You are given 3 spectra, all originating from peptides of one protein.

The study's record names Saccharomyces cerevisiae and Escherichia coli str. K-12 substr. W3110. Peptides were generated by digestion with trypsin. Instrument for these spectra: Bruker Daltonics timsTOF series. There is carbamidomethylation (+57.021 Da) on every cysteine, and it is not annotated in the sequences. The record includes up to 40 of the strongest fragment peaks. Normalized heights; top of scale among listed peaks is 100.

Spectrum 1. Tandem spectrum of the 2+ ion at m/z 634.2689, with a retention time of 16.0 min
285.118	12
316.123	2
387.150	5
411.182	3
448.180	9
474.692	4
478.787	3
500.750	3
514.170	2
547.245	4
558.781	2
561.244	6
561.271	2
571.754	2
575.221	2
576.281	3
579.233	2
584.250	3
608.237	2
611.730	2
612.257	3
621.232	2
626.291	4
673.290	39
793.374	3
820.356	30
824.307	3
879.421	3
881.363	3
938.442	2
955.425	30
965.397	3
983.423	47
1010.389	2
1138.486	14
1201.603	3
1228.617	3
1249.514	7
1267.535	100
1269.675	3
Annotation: 285.118 [y2]; 448.180 [y3]; 673.290 [b6]; 820.356 [b7]; 824.307 [y6]; 955.425 [a8]; 965.397 [b8-H2O]; 983.423 [b8]; 1010.389 [y8]; 1267.535 [p]
Proposed sequence: TREGNDFYHE
Certainty: 0.99
Other possibilities: none close

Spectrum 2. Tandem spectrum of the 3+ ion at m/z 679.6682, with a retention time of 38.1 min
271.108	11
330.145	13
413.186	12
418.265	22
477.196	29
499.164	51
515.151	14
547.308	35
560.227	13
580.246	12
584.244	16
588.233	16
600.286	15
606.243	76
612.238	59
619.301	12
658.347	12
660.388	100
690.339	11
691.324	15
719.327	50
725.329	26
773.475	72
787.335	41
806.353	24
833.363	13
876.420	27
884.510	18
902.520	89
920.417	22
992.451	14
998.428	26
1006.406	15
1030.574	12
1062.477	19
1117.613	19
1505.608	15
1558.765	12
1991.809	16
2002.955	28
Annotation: 330.145 [b3-H2O]; 418.265 [y4]; 477.196 [b4]; 547.308 [y5]; 588.233 [b5-H2O]; 606.243 [b5]; 660.388 [y6]; 691.324 [a6]; 719.327 [b6]; 773.475 [y7]; 806.353 [b7]; 884.510 [y8-H2O]; 902.520 [y8]; 1030.574 [y9]; 1117.613 [y10]
Proposed sequence: PSYEELSNSQELLETGIK
Certainty: 0.99
Other possibilities: none close

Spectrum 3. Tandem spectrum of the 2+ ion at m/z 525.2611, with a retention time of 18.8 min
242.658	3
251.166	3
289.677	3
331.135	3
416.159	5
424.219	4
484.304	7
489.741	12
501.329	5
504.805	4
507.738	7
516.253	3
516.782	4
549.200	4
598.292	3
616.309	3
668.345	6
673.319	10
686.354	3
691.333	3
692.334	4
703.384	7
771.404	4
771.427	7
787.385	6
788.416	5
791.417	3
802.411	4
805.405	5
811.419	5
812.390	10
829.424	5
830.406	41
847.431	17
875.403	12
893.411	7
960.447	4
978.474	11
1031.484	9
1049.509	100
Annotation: 416.159 [b5-H2O]; 424.219 [y8^2+]; 484.304 [y4-NH3]; 489.741 [y9^2+]; 501.329 [y4]; 516.253 [p-H2O^2+]; 549.200 [b6]; 686.354 [y6-NH3]; 703.384 [y6]; 829.424 [y8-H2O]; 830.406 [y8-NH3]; 847.431 [y8]; 875.403 [b9]; 978.474 [y9]; 1049.509 [p]
Proposed sequence: AMGSSDGLRR
Certainty: 0.99
Other possibilities: none close

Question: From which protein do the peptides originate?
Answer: ATP synthase subunit beta (atpD, P0ABB6, Escherichia coli).

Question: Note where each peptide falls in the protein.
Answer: AMGSSDGLRR (56-65), PSYEELSNSQELLETGIK (115-132), TREGNDFYHE (184-193).

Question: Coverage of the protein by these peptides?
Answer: In residues: 38 of 460, or 8%.